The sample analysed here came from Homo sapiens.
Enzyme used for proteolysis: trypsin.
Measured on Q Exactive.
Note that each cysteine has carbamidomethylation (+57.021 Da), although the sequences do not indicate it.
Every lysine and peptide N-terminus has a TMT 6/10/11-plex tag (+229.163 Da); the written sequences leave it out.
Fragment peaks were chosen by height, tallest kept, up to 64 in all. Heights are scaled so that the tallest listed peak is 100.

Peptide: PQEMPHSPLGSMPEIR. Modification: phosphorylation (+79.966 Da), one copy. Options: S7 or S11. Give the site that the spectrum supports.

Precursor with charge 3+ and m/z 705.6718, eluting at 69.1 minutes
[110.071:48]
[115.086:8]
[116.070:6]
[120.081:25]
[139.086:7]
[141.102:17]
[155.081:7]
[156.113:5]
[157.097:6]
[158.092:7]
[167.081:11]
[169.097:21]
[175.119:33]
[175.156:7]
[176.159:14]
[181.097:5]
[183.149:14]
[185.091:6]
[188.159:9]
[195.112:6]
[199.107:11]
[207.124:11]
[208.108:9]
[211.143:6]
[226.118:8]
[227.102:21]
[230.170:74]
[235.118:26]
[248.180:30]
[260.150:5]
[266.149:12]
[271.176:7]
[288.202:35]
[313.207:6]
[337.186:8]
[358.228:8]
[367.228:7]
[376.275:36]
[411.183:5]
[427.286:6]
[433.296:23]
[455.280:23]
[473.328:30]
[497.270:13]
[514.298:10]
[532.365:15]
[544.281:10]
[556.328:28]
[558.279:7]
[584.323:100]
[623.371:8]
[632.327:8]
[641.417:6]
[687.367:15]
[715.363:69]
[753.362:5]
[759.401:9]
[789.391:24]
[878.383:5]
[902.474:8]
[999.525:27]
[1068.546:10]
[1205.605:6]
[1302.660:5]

So it is S7: PQEMPHS(ph)PLGSMPEIR. Agreement with y7 at 789.391, y8 at 902.474 and y9 at 999.525 is found for S7 but not for S11.

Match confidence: 0.99
Matched peaks: 110.071 is imm(H) | 158.092 is y1-NH3 | 175.119 is y1 | 183.149 is int. PL-CO | 199.107 is int. PE-CO | 207.124 is int. PH-CO | 211.143 is int. PL | 227.102 is int. PE | 230.170 is whole tag | 235.118 is int. PH | 271.176 is y2-NH3 | 288.202 is y2 | 427.286 is a2 | 455.280 is b2 | 497.270 is y4-NH3 | 514.298 is y4 | 556.328 is a3 | 558.279 is b8-H3PO4++ | 584.323 is b3 | 687.367 is a4 | 715.363 is b4 | 789.391 is y7 | 902.474 is y8 | 999.525 is y9 | 1068.546 is y10-H3PO4 | 1205.605 is y11-H3PO4 | 1302.660 is y12-H3PO4